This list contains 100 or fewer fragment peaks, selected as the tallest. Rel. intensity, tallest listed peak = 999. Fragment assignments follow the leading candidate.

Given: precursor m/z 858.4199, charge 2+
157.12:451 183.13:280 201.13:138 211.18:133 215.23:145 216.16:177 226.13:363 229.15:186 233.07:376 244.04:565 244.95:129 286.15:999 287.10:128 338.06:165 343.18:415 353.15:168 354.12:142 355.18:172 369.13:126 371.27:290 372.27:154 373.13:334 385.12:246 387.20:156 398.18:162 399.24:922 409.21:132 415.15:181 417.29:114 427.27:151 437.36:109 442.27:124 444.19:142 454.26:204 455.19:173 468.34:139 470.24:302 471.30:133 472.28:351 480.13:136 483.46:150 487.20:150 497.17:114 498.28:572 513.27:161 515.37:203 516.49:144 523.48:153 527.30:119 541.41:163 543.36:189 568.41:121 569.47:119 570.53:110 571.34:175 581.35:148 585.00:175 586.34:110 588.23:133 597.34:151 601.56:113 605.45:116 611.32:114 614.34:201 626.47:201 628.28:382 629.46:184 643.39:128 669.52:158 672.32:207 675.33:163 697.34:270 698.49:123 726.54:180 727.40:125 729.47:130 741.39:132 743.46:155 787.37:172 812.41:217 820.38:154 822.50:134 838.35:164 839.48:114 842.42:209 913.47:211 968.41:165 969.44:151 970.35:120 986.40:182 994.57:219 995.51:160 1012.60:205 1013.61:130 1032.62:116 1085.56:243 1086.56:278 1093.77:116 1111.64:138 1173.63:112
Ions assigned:
233.07 y2 +VD
157.12 b2 +GV
286.15 b3 +E
399.24 b4 +I
498.28 b5 +V
626.47 b6 +Q
697.34 b7 +A
812.41 b8 +D
913.47 b9 +T
1012.60 b10 +V
1111.64 b11 +V
588.23 y5-NH3
994.57 b10-H2O
371.27 a4
698.49 b7 isotope
1013.61 b10 isotope
ID: GVEIVQADTVVENEVD (prob. 99%)
PTMs: none
Elemental formula: C72H118N18O30
Share of listed intensity explained: 27%
Backbone bonds with an ion: 11 of 15
Protein: L-fucose isomerase-like protein (Ccel_3469, B8I294)
Position in protein: 39-54

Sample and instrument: The sample: organism: Ruminiclostridium cellulolyticum + Desulfovibrio vulgaris + Methanospirillum hungatei + Methanosaeta concilii; strain: H10 + Hildenborough + JF-1 + GP6; material: cells (quad-culture cell pellet); medium: modified VM medium with 10 g/L cellulose. The protein sample was treated with trypsin for digestion. Instrument: LTQ Orbitrap Elite, HCD. Fragment tolerance: 0.5 m/z.